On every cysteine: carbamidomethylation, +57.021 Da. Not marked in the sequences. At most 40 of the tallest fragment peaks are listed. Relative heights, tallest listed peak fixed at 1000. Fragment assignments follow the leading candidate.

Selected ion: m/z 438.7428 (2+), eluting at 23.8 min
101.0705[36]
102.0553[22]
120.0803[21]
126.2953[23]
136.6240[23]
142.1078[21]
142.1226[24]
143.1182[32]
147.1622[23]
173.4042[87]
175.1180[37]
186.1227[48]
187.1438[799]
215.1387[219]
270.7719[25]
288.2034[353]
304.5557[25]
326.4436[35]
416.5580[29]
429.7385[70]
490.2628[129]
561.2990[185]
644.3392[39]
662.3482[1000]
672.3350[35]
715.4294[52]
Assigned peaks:
y1 +R 175.1180
y2 +L 288.2034
y4 +SD 490.2628
y5 +A 561.2990
y6 +T 662.3482
b2 +TL 215.1387
y6-H2O 644.3392
a2 187.1438
prec-H2O²⁺ 429.7385
Best candidate: TLTASDLR [0.99]
Modifications: none
Theoretical neutral mass: 875.4712 Da
Precursor mass error: -0.2 ppm
Cleavages seen: 5 of 7
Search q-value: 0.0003
Taxon: Ferrimicrobium acidiphilum
Order not shown by the fragments: T1-L2, S5-D6

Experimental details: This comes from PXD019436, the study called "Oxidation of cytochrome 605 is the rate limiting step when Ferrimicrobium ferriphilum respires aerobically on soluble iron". The sample comes from Ferrimicrobium acidiphilum DSM 19497. The digesting enzyme was trypsin. Instrument: Orbitrap Fusion; fragmentation: HCD.